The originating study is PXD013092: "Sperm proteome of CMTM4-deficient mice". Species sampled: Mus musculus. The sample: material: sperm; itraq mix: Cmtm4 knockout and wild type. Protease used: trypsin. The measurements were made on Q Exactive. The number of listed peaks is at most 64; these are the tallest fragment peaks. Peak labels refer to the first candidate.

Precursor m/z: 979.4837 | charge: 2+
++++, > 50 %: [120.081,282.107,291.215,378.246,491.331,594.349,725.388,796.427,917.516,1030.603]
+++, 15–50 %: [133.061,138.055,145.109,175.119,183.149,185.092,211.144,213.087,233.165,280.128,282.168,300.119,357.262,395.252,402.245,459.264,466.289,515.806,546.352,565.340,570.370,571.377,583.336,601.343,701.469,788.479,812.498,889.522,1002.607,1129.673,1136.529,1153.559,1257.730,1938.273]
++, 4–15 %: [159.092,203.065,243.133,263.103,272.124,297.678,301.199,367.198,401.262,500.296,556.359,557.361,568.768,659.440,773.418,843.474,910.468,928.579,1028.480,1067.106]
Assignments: Imm-F 120.081 | y1 133.061 | tag ion 145.109 | y2-NH3 263.103 | y2 280.128 | int. PDS-H2O 282.107 | b1 282.168 | int. PDS 300.119 | b2 395.252 | b3 466.289 | b9-NH3++ 568.768 | b4 594.349 | b5 725.388 | b6 796.427 | b7 910.468 | b9-NH3 1136.529 | b9 1153.559
Top candidate: [iTRAQ4plex]-HIAQMANQDPDSILFN (prob. 99%)
PTMs: an iTRAQ 4-plex tag on the N-terminus
Bonds covered: 10 of 15
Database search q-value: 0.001
From protein: H(+)/Cl(-) exchange transporter 5 (Clcn5, Q9WVD4)
Location: 801-816
Species: Mus musculus
Residues the ladder does not order: Q8-D9, P10-L14